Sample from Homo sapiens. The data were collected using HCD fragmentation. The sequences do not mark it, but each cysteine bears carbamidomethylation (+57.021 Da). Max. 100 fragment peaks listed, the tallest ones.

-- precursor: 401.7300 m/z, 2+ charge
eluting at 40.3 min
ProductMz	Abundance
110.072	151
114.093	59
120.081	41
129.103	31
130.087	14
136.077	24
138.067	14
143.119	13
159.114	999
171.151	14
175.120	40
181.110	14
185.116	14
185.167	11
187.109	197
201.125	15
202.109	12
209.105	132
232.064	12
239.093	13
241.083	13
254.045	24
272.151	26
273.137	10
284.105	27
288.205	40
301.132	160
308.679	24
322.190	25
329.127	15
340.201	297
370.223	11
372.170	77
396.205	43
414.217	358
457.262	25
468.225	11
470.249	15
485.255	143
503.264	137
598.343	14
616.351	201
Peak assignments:
mz,ion
340.20,y3
503.26,y4
616.35,y5
308.68,y5^2+
187.11,b2
114.09,y1-H2O
322.19,y3-H2O
485.26,y4-H2O
159.11,a2
181.11,int(HA-CO)
209.11,int(HA)
273.14,int(YH-CO)
301.13,int(YH)
372.17,int(YHA)
414.22,int(IYH)
110.07,imm H
136.08,imm Y
Peptide: SVIYHAL
P(correct): 0.80
Other candidates: anything else, probability 0.20
Measured neutral mass: 801.445 Da